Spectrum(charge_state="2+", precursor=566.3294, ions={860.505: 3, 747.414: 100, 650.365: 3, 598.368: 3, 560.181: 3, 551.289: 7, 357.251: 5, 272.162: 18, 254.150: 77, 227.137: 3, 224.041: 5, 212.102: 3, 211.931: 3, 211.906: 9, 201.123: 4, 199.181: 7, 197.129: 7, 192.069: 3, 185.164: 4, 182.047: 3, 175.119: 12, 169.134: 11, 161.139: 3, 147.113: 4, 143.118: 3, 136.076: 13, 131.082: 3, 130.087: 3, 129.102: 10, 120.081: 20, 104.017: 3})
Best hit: ASLLPVFQTR
Confidence in the match: high, 99%
Modified residues: none
Calculated mass: 1130.6448 Da
Bonds covered: 5 of 9
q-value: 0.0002
Protein's organism: Bacillus subtilis
Measured neutral mass: 1130.644 Da
Order not shown by the fragments: A1-L3, F7-T9
Ions assigned:
* 120.08 = Imm-F
* 131.08 = a2
* 169.13 = int. PV-28
* 175.12 = y1
* 197.13 = int. PV
* 201.12 = int. SL
* 254.15 = b3-18
* 272.16 = b3
* 551.29 = y4
* 650.37 = y5
* 747.41 = y6
* 860.51 = y7

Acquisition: Organism(s): Bacillus subtilis subsp. subtilis str. 168. Sample details: strain: 168. Cleaved with trypsin. Instrument used: Q Exactive.